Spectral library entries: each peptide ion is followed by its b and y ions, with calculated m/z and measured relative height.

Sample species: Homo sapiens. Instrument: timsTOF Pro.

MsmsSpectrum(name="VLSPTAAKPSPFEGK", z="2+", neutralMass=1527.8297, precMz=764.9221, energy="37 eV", mz=np.array([761.383,300.192,640.366,960.515,213.160,889.478,664.330,1031.552,333.177,1325.710,1132.600,577.298,952.546,1229.652,1316.684,1429.769,768.461,569.329]), rel_int=np.array([1000,799,513,442,409,396,338,318,286,279,234,221,201,188,143,143,136,78]), ann=["y7","b3","b7","y9","b2","y8","y6","y10","y3","b13","y11","y5","b10","y12","y13","y14","b8","b6"])

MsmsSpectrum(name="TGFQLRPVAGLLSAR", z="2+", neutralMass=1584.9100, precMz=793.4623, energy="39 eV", mz=np.array([434.203,1140.652,547.287,1027.568,306.145,883.536,446.272,970.547,703.389,899.510,687.415,1253.736]), rel_int=np.array([1000,721,698,593,523,500,442,442,267,140,128,128]), ann=["b4","b11","b5","b10","b3","y9","y4","b9","b6","b8","y7","b12"])

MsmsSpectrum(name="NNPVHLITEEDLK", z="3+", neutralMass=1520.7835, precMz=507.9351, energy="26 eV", mz=np.array([734.357,647.356,504.266,260.197,326.146,375.224,633.309,549.295,367.682,847.441,1262.601,1097.584,562.273,960.525]), rel_int=np.array([1000,943,581,564,564,452,419,411,379,355,298,282,185,185]), ann=["y6","y11 2+","y4","y2","b3","y3","y5","y9 2+","y6 2+","y7","b11","y9","b5","y8"])

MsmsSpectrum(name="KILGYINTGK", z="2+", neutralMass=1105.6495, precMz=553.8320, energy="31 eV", mz=np.array([752.394,865.478,419.225,355.270,305.182,532.309,688.439,903.530,575.355,978.562,695.372,802.482]), rel_int=np.array([1000,882,812,542,521,500,472,396,389,382,354,236]), ann=["y7","y8","y4","b3","y3","y5","b6","b8","b5","y9","y6","b7"])

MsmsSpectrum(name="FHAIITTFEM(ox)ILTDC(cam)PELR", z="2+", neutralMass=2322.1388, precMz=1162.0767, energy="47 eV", mz=np.array([582.340,514.298,469.256,417.246,356.172,674.329,784.435,1433.750,931.504,890.404,789.356,285.135,683.388]), rel_int=np.array([1000,964,759,711,699,675,603,603,554,542,422,361,361]), ann=["b5","y4","b4","y3","b3","y5","b7","b12","b8","y7","y6","b2","b6"])

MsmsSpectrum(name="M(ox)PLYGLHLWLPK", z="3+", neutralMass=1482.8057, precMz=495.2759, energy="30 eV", mz=np.array([244.166,357.250,482.292,656.413,397.240,793.472,941.491,578.264,620.366,563.824,471.249,564.289,691.348,358.180,543.329,963.577,828.407]), rel_int=np.array([1000,883,748,670,650,641,622,543,466,456,437,437,427,388,311,223,214]), ann=["y2","y3","y8 2+","y5","y6 2+","y6","b8","b5","y10 2+","y9 2+","b8 2+","b9 2+","b6","b3","y4","y8","b7"])

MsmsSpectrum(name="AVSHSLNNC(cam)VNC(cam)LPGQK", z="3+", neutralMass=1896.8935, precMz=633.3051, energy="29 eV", mz=np.array([429.246,709.363,412.206,598.777,678.793,542.330,492.222,812.372,864.401,538.255,983.436,351.684,258.145,1082.505,275.171,1196.548,823.406,915.472,541.756,816.403,395.204,332.193,702.360,595.320]), rel_int=np.array([1000,764,732,683,618,585,577,561,545,537,528,480,463,455,431,415,382,382,333,325,309,260,219,203]), ann=["y4","b7","b8 2+","b11 2+","b12 2+","y5","b9 2+","b15 2+","y15 2+","y9 2+","b9","y6 2+","b3","b10","y2","b11","b8","y8","b10 2+","y7","b4","y3","y6","b6"])

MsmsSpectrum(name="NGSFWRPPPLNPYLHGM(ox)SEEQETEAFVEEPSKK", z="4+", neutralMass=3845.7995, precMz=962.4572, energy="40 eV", mz=np.array([1292.090,632.825,682.349,697.346,520.259,1163.594,963.515,459.293,482.261,633.823,717.378,1407.135,816.446,517.779,1035.962,1264.642,1266.638,1163.539,592.251]), rel_int=np.array([1000,978,910,686,652,652,641,562,540,540,517,517,461,438,292,270,270,247,112]), ann=["b22 2+","y11 2+","b12 2+","y12 2+","b9 2+","y10","y8","y4","y8 2+","b11 2+","y6","b24 2+","y7","y9 2+","y18 2+","y11","b11","b20 2+","b5"])

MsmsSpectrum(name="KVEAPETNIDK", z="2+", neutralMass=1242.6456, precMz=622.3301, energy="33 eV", mz=np.array([1016.490,357.213,816.410,428.250,590.314,887.447,262.140,489.267,982.520,654.346,1097.547,1115.558,755.393,375.224,719.357,525.303,869.436]), rel_int=np.array([1000,930,922,810,768,648,591,528,423,401,366,366,359,331,324,204,183]), ann=["y9","b3","y7","b4","y5","y8","y2","y4","b9","b6","b10","y10","b7","y3","y6","b5","b8"])

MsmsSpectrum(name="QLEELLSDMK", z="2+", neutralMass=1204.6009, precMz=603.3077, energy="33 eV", mz=np.array([593.296,706.380,480.212,278.153,393.180,835.423,964.466,371.193,500.235,928.462,1077.550,613.319]), rel_int=np.array([1000,622,572,509,315,315,315,311,257,243,50,45]), ann=["y5","y6","y4","y2","y3","y7","y8","b3","b4","b8","y9","b5"])